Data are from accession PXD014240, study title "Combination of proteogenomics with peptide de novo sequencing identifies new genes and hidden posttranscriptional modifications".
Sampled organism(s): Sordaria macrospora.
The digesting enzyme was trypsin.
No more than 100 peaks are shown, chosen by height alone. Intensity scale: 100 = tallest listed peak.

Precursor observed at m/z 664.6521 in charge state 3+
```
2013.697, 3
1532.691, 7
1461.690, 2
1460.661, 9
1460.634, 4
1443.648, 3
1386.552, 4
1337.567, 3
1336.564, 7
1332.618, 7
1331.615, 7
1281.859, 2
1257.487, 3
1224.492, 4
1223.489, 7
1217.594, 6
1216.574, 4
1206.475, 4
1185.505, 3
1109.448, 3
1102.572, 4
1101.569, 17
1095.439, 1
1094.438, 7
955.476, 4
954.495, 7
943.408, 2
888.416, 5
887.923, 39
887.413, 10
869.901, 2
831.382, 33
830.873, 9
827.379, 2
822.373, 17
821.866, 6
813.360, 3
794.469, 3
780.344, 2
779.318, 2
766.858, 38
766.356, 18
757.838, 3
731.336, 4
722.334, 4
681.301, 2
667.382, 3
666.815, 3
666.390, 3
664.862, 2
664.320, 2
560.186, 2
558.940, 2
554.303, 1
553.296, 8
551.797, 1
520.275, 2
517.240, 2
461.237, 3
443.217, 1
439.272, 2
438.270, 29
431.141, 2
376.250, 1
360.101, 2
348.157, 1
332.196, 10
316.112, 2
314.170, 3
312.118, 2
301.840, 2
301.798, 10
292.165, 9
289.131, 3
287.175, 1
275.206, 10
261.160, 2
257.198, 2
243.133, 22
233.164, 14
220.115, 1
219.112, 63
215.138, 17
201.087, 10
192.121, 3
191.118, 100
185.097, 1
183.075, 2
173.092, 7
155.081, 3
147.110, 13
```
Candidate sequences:
* AFLEAEDDFC(cam)KLDYKK: very strong
PTMs: carbamidomethylation on C10; Molecular formula: C90H134N20O29S; Explained intensity: 66%; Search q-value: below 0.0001; Source protein: Dipeptidyl peptidase 3 (SMACR_04358, A0A8S9A2N1); Taxon: Sordaria macrospora; Observed mass: 1990.934 Da
Explained peaks: 191.118 = a2, 219.112 = b2, 438.270 = y3, 243.133 = internal LE, 766.356 = y12++, 1101.569 = y8, 215.138 = internal LE-CO, 822.373 = y13-NH3++, 233.164 = internal FL-CO, 147.110 = y1, 275.206 = y2, 887.413 = y14++, 201.087 = internal EA, 332.196 = b3, 292.165 = internal YK, 830.873 = y13++, 1460.661 = y11, 553.296 = y4, 173.092 = internal EA-CO, 954.495 = y7, 1331.615 = y10, 1332.618 = y10 13C, 821.866 = y13-H2O++, 1102.572 = y8 13C, 1216.574 = y9, 722.334 = y11-NH3++, 794.469 = y6, 314.170 = internal LEA, 757.838 = y12-NH3++, 1443.648 = y11-NH3, 289.131 = internal C(cam)K, 192.121 = a2 13C, 461.237 = b4, 666.390 = y5, 431.141 = internal AEDD, 316.112 = internal AED, 517.240 = internal C(cam)KLD, 183.075 = internal EA-H2O, 261.160 = internal FL, 439.272 = y3 13C, 360.101 = internal EDD, 257.198 = y2-H2O, 520.275 = internal KLDY, 220.115 = b2 13C, 554.303 = y4 13C